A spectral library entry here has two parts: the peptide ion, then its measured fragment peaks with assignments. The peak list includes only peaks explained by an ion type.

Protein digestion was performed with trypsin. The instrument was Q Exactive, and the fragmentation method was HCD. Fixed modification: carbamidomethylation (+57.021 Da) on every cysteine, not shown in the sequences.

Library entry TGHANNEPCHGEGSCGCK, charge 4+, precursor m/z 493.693
147.1126 72 "y1", 159.0761 20 "b2",
296.1352 33 "b3", 364.1656 36 "y3",
496.1898 32 "y9++", 524.1959 26 "y4",
578.2311 30 "b6-NH3", 581.2090 21 "internal PCHGE",
595.2577 65 "b6", 624.7309 100 "y11++",
854.3109 42 "y8", 991.3761 31 "y9"
Conf.: 99%